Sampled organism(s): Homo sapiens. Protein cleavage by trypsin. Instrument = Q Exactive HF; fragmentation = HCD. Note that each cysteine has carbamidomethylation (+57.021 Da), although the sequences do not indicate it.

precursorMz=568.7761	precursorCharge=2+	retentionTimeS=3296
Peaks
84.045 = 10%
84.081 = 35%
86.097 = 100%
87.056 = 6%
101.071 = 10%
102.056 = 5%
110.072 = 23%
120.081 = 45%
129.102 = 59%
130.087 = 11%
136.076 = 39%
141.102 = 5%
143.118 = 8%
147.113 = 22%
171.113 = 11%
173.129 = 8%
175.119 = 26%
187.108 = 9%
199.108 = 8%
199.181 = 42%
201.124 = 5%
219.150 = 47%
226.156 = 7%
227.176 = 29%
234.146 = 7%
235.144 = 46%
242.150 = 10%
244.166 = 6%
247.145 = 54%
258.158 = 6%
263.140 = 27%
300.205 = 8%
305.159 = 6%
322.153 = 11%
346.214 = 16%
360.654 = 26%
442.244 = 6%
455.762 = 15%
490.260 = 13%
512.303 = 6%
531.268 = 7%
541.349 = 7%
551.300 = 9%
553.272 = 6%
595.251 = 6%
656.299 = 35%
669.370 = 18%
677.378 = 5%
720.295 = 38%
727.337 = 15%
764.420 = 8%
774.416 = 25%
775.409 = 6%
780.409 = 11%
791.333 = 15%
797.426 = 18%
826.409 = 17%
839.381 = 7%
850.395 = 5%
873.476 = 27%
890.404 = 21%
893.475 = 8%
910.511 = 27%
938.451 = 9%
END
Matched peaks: immonium E-H2O at 84.045; immonium E at 102.056; immonium F at 120.081; y_1 at 175.119; a_2 at 219.150; b_2 at 247.145; y_2-CH4SO at 258.158; y_2 at 322.153; b_3 at 346.214; y_6^2 at 360.654; y_6-CH4SO at 656.299; y_6 at 720.295; y_7-CH4SO at 727.337; y_7 at 791.333; y_8-CH4SO at 826.409; y_8 at 890.404
Putative IDs:
1. FVVAPGEDM[Oxidation]R | near certain
Calculated monoisotopic mass: 1135.5332 Da | Mass error: +3.9 ppm | Backbone bonds with an ion: 5 of 9 | Protein match: Thiol S-methyltransferase TMT1B (TMT1B, Q6UX53) | Measured neutral mass: 1135.538 Da | Order not fixed by the main ion series: F1-V2, P5-D8